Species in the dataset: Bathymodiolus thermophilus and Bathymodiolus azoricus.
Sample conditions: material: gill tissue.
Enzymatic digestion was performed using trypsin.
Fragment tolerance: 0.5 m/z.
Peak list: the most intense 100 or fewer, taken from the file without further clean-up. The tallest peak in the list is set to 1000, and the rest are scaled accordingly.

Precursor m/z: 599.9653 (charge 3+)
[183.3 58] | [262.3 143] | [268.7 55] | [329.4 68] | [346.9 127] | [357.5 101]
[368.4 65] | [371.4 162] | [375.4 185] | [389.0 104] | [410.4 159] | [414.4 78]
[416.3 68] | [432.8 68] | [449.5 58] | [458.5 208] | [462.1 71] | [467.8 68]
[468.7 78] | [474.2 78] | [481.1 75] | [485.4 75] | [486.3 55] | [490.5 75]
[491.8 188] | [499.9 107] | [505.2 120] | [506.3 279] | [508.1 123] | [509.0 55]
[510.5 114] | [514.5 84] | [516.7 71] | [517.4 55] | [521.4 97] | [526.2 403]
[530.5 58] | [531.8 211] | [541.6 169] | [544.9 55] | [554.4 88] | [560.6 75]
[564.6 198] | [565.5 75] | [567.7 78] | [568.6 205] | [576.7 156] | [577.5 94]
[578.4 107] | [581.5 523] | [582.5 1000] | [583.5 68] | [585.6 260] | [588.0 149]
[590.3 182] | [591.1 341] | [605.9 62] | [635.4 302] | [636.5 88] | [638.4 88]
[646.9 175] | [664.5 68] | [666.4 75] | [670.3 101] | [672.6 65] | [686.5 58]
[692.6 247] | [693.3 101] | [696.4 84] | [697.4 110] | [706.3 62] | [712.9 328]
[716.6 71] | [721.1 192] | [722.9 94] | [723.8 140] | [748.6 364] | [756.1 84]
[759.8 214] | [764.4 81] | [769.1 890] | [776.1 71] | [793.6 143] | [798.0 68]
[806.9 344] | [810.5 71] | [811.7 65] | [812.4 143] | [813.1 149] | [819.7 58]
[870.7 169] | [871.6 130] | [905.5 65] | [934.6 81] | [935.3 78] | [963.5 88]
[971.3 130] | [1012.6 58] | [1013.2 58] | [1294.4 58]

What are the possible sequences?
GEPSHAITADALEMLSR
Reliability: firm, 99%
Other contenders: -

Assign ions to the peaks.
y2 (262.3) | b7 2+ (346.9) | y3-H2O (357.5) | b4 (371.4) | y3 (375.4) | y7 2+ (410.4) | b11 2+ (526.2) | b12 2+ (582.5) | y5 (635.4) | y5 13C (636.5) | b13 2+ (646.9) | b7 (692.6) | y6 (748.6) | b15 2+ (769.1) | b8 (793.6) | y15 2+ (806.9) | b16 2+ (812.4) | y7 (819.7) | y8 (934.6)

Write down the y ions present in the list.
y2, y3, y5, y6, y7, y8 and y15.

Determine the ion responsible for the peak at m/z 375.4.
The peak at m/z 375.4 is y3: the last 3 residues (LSR), charge 1+.